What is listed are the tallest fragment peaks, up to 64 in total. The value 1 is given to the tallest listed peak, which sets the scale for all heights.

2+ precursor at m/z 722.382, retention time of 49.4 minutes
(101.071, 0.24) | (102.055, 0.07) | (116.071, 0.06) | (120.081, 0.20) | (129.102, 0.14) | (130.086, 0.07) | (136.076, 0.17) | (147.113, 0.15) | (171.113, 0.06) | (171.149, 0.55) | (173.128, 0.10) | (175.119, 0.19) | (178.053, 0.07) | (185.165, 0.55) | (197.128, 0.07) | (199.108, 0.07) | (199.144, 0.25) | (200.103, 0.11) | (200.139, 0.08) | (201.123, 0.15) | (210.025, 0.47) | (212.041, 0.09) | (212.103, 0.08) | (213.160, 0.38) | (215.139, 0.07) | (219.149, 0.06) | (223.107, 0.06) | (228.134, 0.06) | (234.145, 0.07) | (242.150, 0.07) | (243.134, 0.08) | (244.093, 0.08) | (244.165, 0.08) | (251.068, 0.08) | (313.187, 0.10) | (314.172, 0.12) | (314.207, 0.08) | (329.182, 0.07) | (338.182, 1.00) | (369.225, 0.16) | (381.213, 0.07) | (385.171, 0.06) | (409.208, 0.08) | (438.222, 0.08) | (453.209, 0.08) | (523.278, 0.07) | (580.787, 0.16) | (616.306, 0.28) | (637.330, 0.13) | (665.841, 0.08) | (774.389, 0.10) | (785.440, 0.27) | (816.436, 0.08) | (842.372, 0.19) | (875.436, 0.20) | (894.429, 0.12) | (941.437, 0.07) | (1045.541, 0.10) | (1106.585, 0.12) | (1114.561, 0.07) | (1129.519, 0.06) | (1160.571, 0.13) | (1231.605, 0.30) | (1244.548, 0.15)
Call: IVAN[Deamidated]GITHAIDYR
Reliability: near certain, 99%
Mods: deamidation on N4
Calculated monoisotopic mass: 1442.7518 Da
Explained intensity: 46%
Bonds covered: 10 of 12
Protein match: Enoyl reductase (ER) domain-containing protein (PLOB_00011468, A0ABN8QZ56)
Residues: 218-230
Organism: Porites lobata
Precursor neutral mass: 1442.749 Da
Annotated peaks:
(101.071, 0.24) ? | (102.055, 0.07) ? | (116.071, 0.06) ? | (120.081, 0.20) ? | (129.102, 0.14) ? | (130.086, 0.07) ? | (136.076, 0.17) imm(Y) | (147.113, 0.15) ? | (171.113, 0.06) int VA | (171.149, 0.55) ? | (173.128, 0.10) ? | (175.119, 0.19) y1 | (178.053, 0.07) ? | (185.165, 0.55) a2 | (197.128, 0.07) int IT-H2O | (199.108, 0.07) ? | (199.144, 0.25) ? | (200.103, 0.11) ? | (200.139, 0.08) ? | (201.123, 0.15) ? | (210.025, 0.47) ? | (212.041, 0.09) ? | (212.103, 0.08) ? | (213.160, 0.38) b2 | (215.139, 0.07) int IT | (219.149, 0.06) ? | (223.107, 0.06) ? | (228.134, 0.06) ? | (234.145, 0.07) ? | (242.150, 0.07) ? | (243.134, 0.08) ? | (244.093, 0.08) int AN[Deamidated]G | (244.165, 0.08) ? | (251.068, 0.08) ? | (313.187, 0.10) ? | (314.172, 0.12) ? | (314.207, 0.08) ? | (329.182, 0.07) ? | (338.182, 1.00) y2 | (369.225, 0.16) ? | (381.213, 0.07) b4-H2O | (385.171, 0.06) ? | (409.208, 0.08) ? | (438.222, 0.08) y7++ | (453.209, 0.08) y3 | (523.278, 0.07) y9++ | (580.787, 0.16) y10++ | (616.306, 0.28) y11++ | (637.330, 0.13) y5 | (665.841, 0.08) y12++ | (774.389, 0.10) y6 | (785.440, 0.27) ? | (816.436, 0.08) ? | (842.372, 0.19) ? | (875.436, 0.20) y7 | (894.429, 0.12) ? | (941.437, 0.07) ? | (1045.541, 0.10) y9 | (1106.585, 0.12) b11 | (1114.561, 0.07) ? | (1129.519, 0.06) ? | (1160.571, 0.13) y10 | (1231.605, 0.30) y11 | (1244.548, 0.15) ?

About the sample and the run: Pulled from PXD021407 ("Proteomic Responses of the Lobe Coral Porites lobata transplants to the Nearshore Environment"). Sample: Porites lobata. Digestion of the proteins employed trypsin. How were the spectra acquired? On Q Exactive, using HCD.